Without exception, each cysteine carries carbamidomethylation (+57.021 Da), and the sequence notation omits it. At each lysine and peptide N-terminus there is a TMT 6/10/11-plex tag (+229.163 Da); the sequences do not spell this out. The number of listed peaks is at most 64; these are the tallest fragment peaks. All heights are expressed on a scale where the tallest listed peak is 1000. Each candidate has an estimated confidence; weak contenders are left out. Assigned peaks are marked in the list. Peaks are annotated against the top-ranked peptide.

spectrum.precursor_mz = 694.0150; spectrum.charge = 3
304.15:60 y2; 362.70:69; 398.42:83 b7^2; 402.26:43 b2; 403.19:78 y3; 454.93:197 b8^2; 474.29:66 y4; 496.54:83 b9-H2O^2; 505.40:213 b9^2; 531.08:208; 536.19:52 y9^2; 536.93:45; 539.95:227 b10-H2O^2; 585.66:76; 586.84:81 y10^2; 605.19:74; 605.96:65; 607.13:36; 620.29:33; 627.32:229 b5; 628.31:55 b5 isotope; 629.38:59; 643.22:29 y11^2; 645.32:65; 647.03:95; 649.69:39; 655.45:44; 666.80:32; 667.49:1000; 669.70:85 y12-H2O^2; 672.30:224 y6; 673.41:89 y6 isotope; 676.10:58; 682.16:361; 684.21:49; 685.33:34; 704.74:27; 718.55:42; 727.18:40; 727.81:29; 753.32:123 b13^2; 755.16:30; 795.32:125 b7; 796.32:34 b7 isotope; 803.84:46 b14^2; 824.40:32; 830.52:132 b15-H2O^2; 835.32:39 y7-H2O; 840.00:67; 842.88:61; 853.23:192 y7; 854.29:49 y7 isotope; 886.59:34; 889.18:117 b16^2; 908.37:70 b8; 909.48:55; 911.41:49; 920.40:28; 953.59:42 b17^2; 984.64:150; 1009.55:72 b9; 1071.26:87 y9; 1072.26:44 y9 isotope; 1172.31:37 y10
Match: ATPGAPALTSMT(ph)PTAVER
Estimated probability: 0.90
Other contenders: ATPGAPALTS(ph)MTPTAVER (prob. 0.05)
Chemical formula: C83[13C]4H148N22[15N]O31PS
Calculated mass: 2079.0274 Da
Explained intensity: 50%
Source protein: Protein HIRA (HIRA, P54198)
Position in protein: 575-592
Precursor neutral mass: 2079.023 Da
Order taken from the database: A1-T2, P3-A5, P6-A7, S10-M11

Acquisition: Sample from Homo sapiens. Recorded for this sample: strain: HEK293T; material: cells; extract: phosphopeptide enrichment (Fe-NTA); fraction: 5. Digestion enzyme: trypsin. The peptide ions were fragmented by CID; the mass spectrometer was Orbitrap Fusion Lumos. Expect fragment mass errors of up to 0.5 m/z.